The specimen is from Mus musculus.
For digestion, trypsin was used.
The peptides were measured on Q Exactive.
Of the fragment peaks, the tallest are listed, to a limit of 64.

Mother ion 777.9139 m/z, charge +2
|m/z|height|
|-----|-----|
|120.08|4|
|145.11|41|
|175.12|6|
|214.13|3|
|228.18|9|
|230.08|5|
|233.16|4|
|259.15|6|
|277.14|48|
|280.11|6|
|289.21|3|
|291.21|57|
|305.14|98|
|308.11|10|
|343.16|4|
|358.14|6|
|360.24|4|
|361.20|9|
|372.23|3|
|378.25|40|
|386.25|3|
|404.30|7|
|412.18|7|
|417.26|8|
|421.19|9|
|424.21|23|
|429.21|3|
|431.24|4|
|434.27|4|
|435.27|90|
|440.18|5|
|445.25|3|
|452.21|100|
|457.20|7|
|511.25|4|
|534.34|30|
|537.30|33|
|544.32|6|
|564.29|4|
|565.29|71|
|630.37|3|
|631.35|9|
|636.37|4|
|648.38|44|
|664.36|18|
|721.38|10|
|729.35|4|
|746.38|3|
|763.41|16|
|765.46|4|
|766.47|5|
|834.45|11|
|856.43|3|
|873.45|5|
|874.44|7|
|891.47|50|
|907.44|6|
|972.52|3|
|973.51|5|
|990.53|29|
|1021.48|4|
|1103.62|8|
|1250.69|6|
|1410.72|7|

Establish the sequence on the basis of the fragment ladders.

The precursor appears at m/z 777.9139 with charge 2+; its neutral mass is 1553.813 Da.

In the y series, reading runs from the C-terminus and begins at water plus a proton (19.018):
y1 291.21: +272.19 = K(+144.10)
y2 378.25: +87.04 = S
y3 435.27: +57.02 = G
y4 534.34: +99.07 = V
y5 648.38: +114.04 = N
y6 763.41: +115.03 = D
y7 834.45: +71.04 = A
y8 891.47: +57.02 = G
y9 990.53: +99.06 = V
y10 1103.62: +113.09 = L/I
y11 1250.69: +147.07 = F
The last y ion falls 304.13 short of MH+, which corresponds to C(+57.02) with the terminal +144.10

For the b series, read from the N-terminus and start from a proton (1.007):
b1 305.14: +304.13 = C(+57.02) with the terminal +144.10
b2 452.21: +147.07 = F
b3 565.29: +113.08 = L/I
b4 664.36: +99.07 = V
b5 721.38: +57.02 = G
b? 907.44: +186.06 = maybe W, or A + D, or E + G; order not shown
b? 1021.48: +114.04 = N

The match is the peptide (+144.10)-C(+57.02)FIVGADNVGSK(+144.10). Its calculated mass is 1553.812 Da. Telling L from I takes more than these masses.

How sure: high, 99%
Annotation: b2 = 452.21, b1 = 305.14, y3 = 435.27, b3 = 565.29, y1 = 291.21, y8 = 891.47, a1 = 277.14, y5 = 648.38, whole tag = 145.11, y2 = 378.25, a3 = 537.30, y4 = 534.34, y9 = 990.53, a2 = 424.21, b4 = 664.36, y6 = 763.41, y7 = 834.45, b5 = 721.38, y5-NH3 = 631.35, y10 = 1103.62, y3-H2O = 417.26, y8-NH3 = 874.44, y11 = 1250.69, b7 = 907.44, internal GADN = 358.14, y8-H2O = 873.45, y9-NH3 = 973.51, internal DN = 230.08, y2-H2O = 360.24, b8 = 1021.48, imm F = 120.08, a4 = 636.37, internal VGAD = 343.16, y5-H2O = 630.37, y6-NH3 = 746.38, y9-H2O = 972.52